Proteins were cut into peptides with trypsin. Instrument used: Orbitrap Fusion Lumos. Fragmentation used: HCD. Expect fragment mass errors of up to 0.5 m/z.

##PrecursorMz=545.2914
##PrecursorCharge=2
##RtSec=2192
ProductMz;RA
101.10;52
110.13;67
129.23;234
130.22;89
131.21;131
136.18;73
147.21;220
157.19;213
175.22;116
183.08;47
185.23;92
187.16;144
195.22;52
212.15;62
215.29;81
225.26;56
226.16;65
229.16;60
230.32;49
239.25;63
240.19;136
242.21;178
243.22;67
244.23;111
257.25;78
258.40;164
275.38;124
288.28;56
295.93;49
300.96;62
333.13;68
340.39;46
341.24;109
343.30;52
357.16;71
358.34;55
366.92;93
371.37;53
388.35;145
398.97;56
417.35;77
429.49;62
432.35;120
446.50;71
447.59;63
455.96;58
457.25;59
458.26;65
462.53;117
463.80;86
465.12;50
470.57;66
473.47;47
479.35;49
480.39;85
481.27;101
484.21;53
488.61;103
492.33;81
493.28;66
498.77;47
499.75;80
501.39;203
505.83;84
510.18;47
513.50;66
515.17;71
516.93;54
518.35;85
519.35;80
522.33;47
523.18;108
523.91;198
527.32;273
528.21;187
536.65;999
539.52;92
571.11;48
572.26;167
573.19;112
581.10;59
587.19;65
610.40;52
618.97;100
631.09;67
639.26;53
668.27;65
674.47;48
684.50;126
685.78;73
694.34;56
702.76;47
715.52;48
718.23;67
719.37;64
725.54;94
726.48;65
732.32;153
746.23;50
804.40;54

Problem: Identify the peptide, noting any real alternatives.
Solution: QQTC(cam)ALLQK
Posterior probability: 99%

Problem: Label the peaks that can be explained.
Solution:
ion	m/z
parent-H2O++	536.65
y1	147.21
y4	501.39
b5-NH3 or y5	572.26
y6	732.32
y3	388.35
b2-NH3	240.19
y2	275.38
b3-NH3	341.24
y6++	366.92
b4	518.35
b2-H2O	239.25
a2	229.16
a1	101.10